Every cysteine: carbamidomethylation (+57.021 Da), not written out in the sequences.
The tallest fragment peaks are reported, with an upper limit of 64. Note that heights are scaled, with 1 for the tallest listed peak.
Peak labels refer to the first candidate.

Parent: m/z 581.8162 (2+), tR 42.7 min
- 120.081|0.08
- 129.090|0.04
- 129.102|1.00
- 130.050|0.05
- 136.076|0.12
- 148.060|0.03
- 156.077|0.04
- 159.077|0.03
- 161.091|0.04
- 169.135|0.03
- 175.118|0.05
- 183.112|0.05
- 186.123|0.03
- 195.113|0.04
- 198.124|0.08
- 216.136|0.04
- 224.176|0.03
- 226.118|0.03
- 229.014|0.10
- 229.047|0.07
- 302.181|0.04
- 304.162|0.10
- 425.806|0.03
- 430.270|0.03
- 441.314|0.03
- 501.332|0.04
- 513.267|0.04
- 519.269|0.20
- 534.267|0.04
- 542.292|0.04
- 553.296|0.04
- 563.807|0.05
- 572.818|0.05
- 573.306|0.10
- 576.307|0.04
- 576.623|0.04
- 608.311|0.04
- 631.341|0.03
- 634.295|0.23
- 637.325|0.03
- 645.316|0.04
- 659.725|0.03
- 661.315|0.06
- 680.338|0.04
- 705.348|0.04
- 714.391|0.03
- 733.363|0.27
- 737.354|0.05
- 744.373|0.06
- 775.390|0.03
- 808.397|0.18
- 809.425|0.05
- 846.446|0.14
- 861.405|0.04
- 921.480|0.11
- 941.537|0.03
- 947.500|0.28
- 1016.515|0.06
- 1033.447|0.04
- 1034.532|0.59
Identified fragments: 175.118: y1, 519.269: y4, 634.295: y5, 733.363: y6, 846.446: y7, 947.500: y8, 1034.532: y9, 216.136: b2, 430.270: b4, 1016.515: y9-18, 198.124: b2-18, 572.818: prec-18(2+), 573.306: prec-17(2+)
Likeliest peptide: KSTLVDALCR
Reliability: 0.99
Runners-up: none
Elemental formula: C48H87N15O16S | Monoisotopic mass: 1161.6176 Da | Explained intensity: 39% | Bond coverage: 7 of 9 | Source protein: Tripeptidyl-peptidase 2 (TPP2, P29144) | Location: 1117-1126 | Taxon: Homo sapiens | Order not shown by the fragments: A7-C9

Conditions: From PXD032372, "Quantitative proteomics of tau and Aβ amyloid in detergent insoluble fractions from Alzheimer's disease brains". Sample species: Homo sapiens. The peptides result from digestion with Lys-N. Fragmentation was carried out by HCD, with Orbitrap Eclipse as the instrument.